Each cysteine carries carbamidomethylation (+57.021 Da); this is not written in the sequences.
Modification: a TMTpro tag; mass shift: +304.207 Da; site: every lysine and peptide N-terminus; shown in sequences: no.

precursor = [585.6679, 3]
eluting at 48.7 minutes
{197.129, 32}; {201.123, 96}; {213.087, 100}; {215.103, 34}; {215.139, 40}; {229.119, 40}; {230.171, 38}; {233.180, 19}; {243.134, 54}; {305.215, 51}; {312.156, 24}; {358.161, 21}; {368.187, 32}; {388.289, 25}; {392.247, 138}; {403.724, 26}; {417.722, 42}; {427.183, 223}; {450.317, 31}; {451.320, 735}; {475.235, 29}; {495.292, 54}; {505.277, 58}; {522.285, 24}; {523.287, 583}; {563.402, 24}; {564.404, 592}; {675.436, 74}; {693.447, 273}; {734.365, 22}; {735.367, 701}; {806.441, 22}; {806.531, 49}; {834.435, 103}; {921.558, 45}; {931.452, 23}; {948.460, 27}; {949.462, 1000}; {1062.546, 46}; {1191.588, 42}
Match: SMPDVDLELK
P(correct): 99%
Intensity explained: 93%; Bond coverage: 8 of 9; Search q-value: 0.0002; Stretches of unproven order: P3-D4
Ion assignments: 949.462 = b6+; 451.320 = y1+; 735.367 = b4+; 564.404 = y2+; 523.287 = b2+; 693.447 = y3+; 427.183 = PDVD internal; 392.247 = b1+; 834.435 = b5+; 213.087 = PD internal; 201.123 = DL-CO internal; 675.436 = y3-H2O+; 505.277 = b2-H2O+; 495.292 = a2+; 243.134 = LE internal; 305.215 = tag ion; 806.531 = y4+; 1062.546 = b7+; 921.558 = y5+; 1191.588 = b8+; 215.139 = LE-CO internal; 229.119 = DL internal; 215.103 = DV internal; 312.156 = PDV internal; 931.452 = b6-H2O+; 806.441 = a5+; 358.161 = DLE internal

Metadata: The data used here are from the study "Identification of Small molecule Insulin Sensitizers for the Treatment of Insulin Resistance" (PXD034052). The biological material was derived from Mus musculus. The study develops a luminescence-based high-throughput assay for GLUT4 translocation and identifies a small-molecule insulin sensitizer that acts through Unc119 proteins, independently of PPAR. Proteomics samples were TMTpro 16-plex labelled, pooled and fractionated, so each run holds a mix of conditions. Conditions of this sample: multiplex: pooled TMTpro-16plex channels of mixed experimental conditions. Proteins were subjected to digestion with trypsin. Fragment spectra were generated by HCD and measured on Orbitrap Eclipse.